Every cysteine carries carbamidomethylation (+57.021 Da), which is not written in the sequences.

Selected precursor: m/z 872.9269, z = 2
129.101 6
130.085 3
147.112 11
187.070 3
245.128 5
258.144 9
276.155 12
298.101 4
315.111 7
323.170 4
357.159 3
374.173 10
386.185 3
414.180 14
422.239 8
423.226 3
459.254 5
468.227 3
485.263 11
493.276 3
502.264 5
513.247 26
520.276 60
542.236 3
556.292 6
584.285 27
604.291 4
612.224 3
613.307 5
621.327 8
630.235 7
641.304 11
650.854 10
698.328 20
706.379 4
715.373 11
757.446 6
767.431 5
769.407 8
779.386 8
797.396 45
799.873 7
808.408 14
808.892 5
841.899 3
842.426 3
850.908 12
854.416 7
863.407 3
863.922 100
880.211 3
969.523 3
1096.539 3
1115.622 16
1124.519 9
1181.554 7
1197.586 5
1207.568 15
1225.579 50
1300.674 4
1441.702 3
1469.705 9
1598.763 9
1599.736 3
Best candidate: EGEEGQPRQLTPFEK
Confidence: very strong
Modified residues: none
Elemental formula: C75H117N21O27
Observed mass: 1743.839 Da
Stretches of unproven order: G5-Q6, P7-L10
Assigned peaks:
| m/z | ion |
|---|---|
| 129.101 | y1-H2O |
| 130.085 | y1-NH3 |
| 147.112 | y1 |
| 187.070 | b2 |
| 245.128 | int(PF) |
| 258.144 | y2-H2O |
| 276.155 | y2 |
| 298.101 | b3-H2O |
| 374.173 | int(PFE) |
| 423.226 | y3 |
| 502.264 | y4-H2O |
| 520.276 | y4 |
| 604.291 | y5-NH3 |
| 612.224 | b6-H2O |
| 621.327 | y5 |
| 630.235 | b6 |
| 650.854 | y11²⁺ |
| 706.379 | y12-H2O²⁺ |
| 715.373 | y12²⁺ |
| 799.873 | b14²⁺ |
| 808.408 | y14²⁺ |
| 863.922 | precursor-H2O²⁺ |
| 1096.539 | a10 |
| 1115.622 | y9 |
| 1124.519 | b10 |
| 1197.586 | a11 |
| 1207.568 | b11-H2O |
| 1225.579 | b11 |
| 1441.702 | a13 |
| 1469.705 | b13 |
| 1598.763 | b14 |

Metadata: Fragmentation mode: HCD. Material: synthetic peptides.